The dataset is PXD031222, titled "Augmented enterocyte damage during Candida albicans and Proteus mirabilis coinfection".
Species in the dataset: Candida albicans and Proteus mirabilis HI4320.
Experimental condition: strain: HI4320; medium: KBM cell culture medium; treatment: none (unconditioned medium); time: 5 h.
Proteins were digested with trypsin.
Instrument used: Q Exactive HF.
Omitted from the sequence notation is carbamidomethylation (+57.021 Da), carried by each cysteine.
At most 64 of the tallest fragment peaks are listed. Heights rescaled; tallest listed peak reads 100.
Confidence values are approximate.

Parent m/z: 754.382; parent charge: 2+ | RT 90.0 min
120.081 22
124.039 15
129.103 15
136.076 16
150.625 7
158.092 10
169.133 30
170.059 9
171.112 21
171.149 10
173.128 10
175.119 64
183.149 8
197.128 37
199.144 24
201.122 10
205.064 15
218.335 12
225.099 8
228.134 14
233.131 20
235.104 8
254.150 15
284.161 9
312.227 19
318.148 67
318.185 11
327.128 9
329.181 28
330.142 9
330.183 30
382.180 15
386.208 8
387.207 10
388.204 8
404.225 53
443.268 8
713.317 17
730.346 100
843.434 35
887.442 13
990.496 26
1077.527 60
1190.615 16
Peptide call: LGM(+15.99)ISFLPNDTQR [0.99]
Mods: oxidation on M3 | Molecular formula: C65H106N18O21S | Explained intensity: 58% | Cleavages seen: 8 of 12 | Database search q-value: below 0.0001 | Protein: Chromosome partition protein MukE (mukE, B4ET38) | Taxon: Proteus mirabilis | Order not fixed by the main ion series: L1-G2, P8-D10, T11-Q12
Interpreted peaks:
* 175.119 = y1
* 404.225 = y3
* 730.346 = y6
* 843.434 = y7
* 990.496 = y8
* 1077.527 = y9
* 1190.615 = y10
* 171.112 = b2
* 318.148 = b3
* 158.092 = y1-NH3
* 713.317 = y6-NH3
* 254.150 = b3-CH4SO
* 173.128 = int. IS-CO
* 201.122 = int. IS
* 205.064 = int. GM(+15.99)
* 327.128 = int. PND
* 120.081 = immonium F